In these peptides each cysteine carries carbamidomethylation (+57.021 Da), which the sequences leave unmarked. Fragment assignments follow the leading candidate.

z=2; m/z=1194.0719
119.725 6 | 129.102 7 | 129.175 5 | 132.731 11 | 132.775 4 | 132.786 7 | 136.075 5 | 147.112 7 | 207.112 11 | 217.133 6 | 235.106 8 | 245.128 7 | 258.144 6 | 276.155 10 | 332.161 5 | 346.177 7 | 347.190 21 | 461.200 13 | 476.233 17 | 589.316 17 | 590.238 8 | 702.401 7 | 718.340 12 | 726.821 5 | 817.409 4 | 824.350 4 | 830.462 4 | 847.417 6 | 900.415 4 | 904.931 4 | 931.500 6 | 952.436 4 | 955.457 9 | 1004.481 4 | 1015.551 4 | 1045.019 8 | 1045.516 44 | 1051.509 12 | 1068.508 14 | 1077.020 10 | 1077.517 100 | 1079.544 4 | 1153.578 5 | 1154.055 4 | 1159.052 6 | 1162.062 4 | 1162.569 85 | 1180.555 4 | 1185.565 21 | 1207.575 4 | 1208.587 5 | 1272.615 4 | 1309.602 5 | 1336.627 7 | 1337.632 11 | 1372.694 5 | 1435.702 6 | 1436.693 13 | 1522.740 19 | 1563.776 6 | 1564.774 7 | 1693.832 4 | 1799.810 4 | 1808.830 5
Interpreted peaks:
129.102  y1-H2O
136.075  imm(Y)
147.112  y1
207.112  a2
235.106  b2
258.144  y2-H2O
276.155  y2
332.161  b3
346.177  int PFT
347.190  y3
461.200  int PFTD
476.233  y4
589.316  y5
702.401  y6
718.340  y12++
824.350  b7
830.462  y7
931.500  y8
952.436  b8
1045.019  y18-CH4SO++
1051.509  b9
1068.508  y18-NH3++
1077.020  y18++
1162.062  precursor-CH4SO++
1180.555  b10
1185.565  precursor-NH3++
1207.575  y10
1208.587  y10 M+1
1309.602  b11
1336.627  y11
1337.632  y11 M+1
1435.702  y12
1563.776  y13
1564.774  y13 M+1
What it could be:
#1 AYPFTDEKVEEM[Oxidation]TQILEAEK - very high
Calculated mass: 2386.1250 Da; Mass error: +1.8 ppm; Intensity explained: 43%; Bond coverage: 15 of 19; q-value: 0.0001; Neutral mass: 2386.129 Da

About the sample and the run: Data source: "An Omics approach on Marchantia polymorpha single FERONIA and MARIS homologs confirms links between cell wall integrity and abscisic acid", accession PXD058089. Source species: Marchantia polymorpha. Recorded for this sample: run type: fraction series; material: thallus with rhizoids; pooled conditions: Tak-1, Tak-2, Mpfer-1, Mpmri-1; extract: strong cation exchange fractionation; fraction: SCX fraction 7. Enzymatic digestion was performed using trypsin. Instrument: Q Exactive Plus, HCD.